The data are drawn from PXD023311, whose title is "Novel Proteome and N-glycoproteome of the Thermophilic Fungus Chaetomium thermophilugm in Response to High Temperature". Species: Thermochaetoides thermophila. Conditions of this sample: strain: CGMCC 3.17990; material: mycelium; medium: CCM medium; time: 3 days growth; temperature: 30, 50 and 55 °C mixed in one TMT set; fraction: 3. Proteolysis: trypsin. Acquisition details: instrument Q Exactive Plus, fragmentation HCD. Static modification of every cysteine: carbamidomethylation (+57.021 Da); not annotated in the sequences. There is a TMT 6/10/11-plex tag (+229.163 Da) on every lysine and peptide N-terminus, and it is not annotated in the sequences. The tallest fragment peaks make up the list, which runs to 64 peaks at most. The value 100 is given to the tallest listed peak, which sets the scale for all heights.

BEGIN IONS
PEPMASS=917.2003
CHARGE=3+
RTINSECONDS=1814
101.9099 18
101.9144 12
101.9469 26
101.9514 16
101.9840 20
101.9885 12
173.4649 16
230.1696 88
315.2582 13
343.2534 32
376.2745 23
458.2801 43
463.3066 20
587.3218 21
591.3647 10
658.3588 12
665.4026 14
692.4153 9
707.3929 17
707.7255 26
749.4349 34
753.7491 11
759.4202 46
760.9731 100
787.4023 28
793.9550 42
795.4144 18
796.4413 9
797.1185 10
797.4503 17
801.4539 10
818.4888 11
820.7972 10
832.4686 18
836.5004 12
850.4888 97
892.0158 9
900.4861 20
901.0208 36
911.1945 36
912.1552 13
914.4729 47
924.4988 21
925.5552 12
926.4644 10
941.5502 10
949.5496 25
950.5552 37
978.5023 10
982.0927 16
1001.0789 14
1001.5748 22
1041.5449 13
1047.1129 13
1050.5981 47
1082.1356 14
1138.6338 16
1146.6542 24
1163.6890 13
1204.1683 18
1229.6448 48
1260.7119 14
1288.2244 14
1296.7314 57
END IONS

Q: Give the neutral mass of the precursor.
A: The neutral mass is 2748.579 Da, from (m/z − 1.00728) × 3.

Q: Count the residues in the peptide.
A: 19 residues long.

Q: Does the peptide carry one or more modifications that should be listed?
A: Modifications to report: none.

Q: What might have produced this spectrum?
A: LDEAELTLDKITVTGTQSK
Estimated confidence: 99%

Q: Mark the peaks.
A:
376.27: y1
463.31: y2
591.36: y3
692.42: y4
749.43: y5
850.49: y6
949.55: y7
1050.60: y8
1163.69: y9
760.97: y10 2+
818.49: y11 2+
925.56: y13 2+
982.09: y14 2+
1082.14: y16 2+
1146.65: y17 2+
1204.17: y18 2+
343.25: b1
458.28: b2
587.32: b3
658.36: b4
787.40: b5
900.49: b6
1229.64: b9
793.96: b10 2+
901.02: b12 2+
950.56: b13 2+
1001.08: b14 2+
832.47: y6-H2O
892.02: b12-H2O 2+
941.55: b13-H2O 2+
315.26: a1
911.19: parent-H2O 3+
230.17: tag ion
1001.57: b14 2+ isotope